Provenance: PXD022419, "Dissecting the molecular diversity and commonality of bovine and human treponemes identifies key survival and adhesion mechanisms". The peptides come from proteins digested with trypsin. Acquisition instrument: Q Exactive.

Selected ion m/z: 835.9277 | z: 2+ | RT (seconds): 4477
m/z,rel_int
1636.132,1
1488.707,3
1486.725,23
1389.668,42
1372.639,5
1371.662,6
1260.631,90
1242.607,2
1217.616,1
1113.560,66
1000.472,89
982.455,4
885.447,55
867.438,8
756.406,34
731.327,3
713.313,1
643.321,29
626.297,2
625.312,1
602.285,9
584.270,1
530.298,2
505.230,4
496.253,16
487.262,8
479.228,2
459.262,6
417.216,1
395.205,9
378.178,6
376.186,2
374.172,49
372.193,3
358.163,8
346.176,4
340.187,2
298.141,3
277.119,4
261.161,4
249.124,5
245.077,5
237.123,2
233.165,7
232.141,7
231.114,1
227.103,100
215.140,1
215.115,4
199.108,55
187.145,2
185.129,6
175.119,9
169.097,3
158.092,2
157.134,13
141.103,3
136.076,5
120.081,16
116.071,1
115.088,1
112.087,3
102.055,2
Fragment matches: [(175.119, "y1 +R"), (232.141, "y2 +G"), (395.205, "y3 +Y"), (496.253, "y4 +T"), (643.321, "y5 +F"), (756.406, "y6 +L"), (885.447, "y7 +E"), (1000.472, "y8 +D"), (1113.560, "y9 +L"), (1260.631, "y10 +F"), (1389.668, "y11 +E"), (1486.725, "y12 +P"), (185.129, "b2 +LA"), (158.092, "y1-NH3"), (215.115, "y2-NH3"), (378.178, "y3-NH3"), (479.228, "y4-NH3"), (625.312, "y5-H2O"), (626.297, "y5-NH3"), (867.438, "y7-H2O"), (1242.607, "y10-H2O"), (1371.662, "y11-H2O"), (1372.639, "y11-NH3"), (157.134, "a2"), (141.103, "int. AP-CO"), (169.097, "int. AP"), (199.108, "int. PE-CO"), (227.103, "int. PE"), (231.114, "int. FT-H2O"), (233.165, "int. FL-CO"), (245.077, "int. DE"), (249.124, "int. FT"), (261.161, "int. FL"), (277.119, "int. EF"), (298.141, "int. APE"), (358.163, "int. LDE"), (374.172, "int. PEF"), (376.186, "int. FLD"), (505.230, "int. EFLD"), (602.285, "int. PEFLD"), (731.327, "int. PEFLDE"), (102.055, "Imm-E"), (112.087, "Imm-R-NH3"), (120.081, "Imm-F"), (136.076, "Imm-Y")]
Assignment: LAPEFLDELFTYGR (0.99)
PTMs: none
Formula: C79H115N17O23
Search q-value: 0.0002
Observed mass: 1669.841 Da
Residues the ladder does not order: L1-A2